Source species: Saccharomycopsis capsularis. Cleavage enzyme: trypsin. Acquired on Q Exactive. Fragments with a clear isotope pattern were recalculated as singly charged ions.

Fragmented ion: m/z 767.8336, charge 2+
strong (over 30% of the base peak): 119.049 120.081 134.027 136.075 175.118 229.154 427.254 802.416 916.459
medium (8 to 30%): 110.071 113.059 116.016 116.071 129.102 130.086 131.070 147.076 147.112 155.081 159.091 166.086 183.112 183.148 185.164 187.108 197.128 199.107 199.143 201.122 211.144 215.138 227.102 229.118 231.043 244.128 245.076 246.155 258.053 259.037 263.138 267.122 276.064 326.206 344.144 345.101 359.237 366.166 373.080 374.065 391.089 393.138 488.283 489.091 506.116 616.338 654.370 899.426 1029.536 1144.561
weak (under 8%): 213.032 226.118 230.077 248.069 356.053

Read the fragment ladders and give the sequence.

Taking the precursor at m/z 767.8336 with its charge of 2+, we get a neutral mass of 1533.653 Da.

y-ion ladder, read starting at the C-terminus, from H2O plus a proton (19.018):
y1 175.118: +156.100 = R
y2 246.155: +71.037 = A
y3 359.237: +113.082 = L/I
y4 488.283: +129.046 = E
y5 616.338: +128.055 = Q
y6 802.416: +186.078 = W
y7 916.459: +114.043 = N
y8 1029.536: +113.077 = L/I
y9 1144.561: +115.025 = D
Subtract the last y ion from the whole peptide (MH+): 390.10 = a gap, left open

Here is the b series, read from the N-terminus and starting from a proton (1.007):
b2 276.064: +275.057 = perhaps C(+57.02) + D (order unknown)
b3 391.089: +115.025 = D
b4 506.116: +115.027 = D

From these steps alone: <gap 275.057>DDLNWQELAR. Each L may be isoleucine.

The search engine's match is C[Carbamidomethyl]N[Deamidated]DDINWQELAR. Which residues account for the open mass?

275.057 Da is C[Carbamidomethyl]N[Deamidated], whose residues add up to 275.058.
The peptide's calculated mass is 1533.652 Da.

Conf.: confident, 99%
Peak labels:
m/z 916.46: y7
m/z 802.42: y6
m/z 175.12: y1
m/z 488.28: y4
m/z 616.34: y5
m/z 506.12: b4
m/z 246.16: y2
m/z 1029.54: y8
m/z 489.09: b4-NH3
m/z 344.14: int DDI
m/z 276.06: b2
m/z 259.04: b2-NH3
m/z 359.24: y3
m/z 258.05: b2-H2O
m/z 159.09: Imm-W
m/z 373.08: b3-H2O
m/z 374.07: b3-NH3
m/z 899.43: y7-NH3
m/z 391.09: b3
m/z 1144.56: y9
m/z 248.07: a2